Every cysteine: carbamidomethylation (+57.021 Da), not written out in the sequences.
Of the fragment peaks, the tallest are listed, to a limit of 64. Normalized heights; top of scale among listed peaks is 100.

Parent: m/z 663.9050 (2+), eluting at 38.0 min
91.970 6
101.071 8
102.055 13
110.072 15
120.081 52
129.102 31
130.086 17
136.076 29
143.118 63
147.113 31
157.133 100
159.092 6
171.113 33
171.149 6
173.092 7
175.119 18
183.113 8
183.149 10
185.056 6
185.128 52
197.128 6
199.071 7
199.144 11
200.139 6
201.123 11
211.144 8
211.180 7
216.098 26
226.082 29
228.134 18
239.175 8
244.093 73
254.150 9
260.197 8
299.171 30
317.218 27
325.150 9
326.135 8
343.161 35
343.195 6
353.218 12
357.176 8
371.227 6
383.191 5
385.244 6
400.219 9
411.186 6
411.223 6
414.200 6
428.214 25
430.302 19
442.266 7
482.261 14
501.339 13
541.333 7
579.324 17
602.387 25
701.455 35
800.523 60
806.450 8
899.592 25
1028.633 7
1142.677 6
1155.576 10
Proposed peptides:
1. ALNEVVVTALGIK [secure]
Chemical formula: C60H107N15O18; Precursor mass error: +2.7 ppm; Bond coverage: 11 of 12; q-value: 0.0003; Observed mass: 1325.795 Da
Peaks accounted for: {"157.133": "a2", "244.093": "int NE", "143.118": "int LG-CO", "800.523": "y8", "185.128": "b2", "343.161": "int NEV", "701.455": "y7", "171.113": "int LG", "129.102": "y1-H2O", "147.113": "y1", "299.171": "b3", "226.082": "int NE-H2O", "317.218": "y3", "216.098": "int NE-CO", "602.387": "y6", "428.214": "b4", "899.592": "y9", "430.302": "y4", "228.134": "int LN", "130.086": "y1-NH3", "102.055": "imm. E", "501.339": "y5", "201.123": "int VT", "199.144": "int VV", "400.219": "a4", "325.150": "int NEV-H2O", "183.113": "int VT-H2O", "357.176": "int LNE", "260.197": "y2", "1028.633": "y10", "173.092": "int TA", "371.227": "int VVTA", "343.195": "int TALG", "1142.677": "y11", "200.139": "int LN-CO", "171.149": "int VV-CO", "411.186": "b4-NH3", "385.244": "int VTAL"}

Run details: Protein digestion was performed with trypsin. Run on Q Exactive, fragmented with HCD.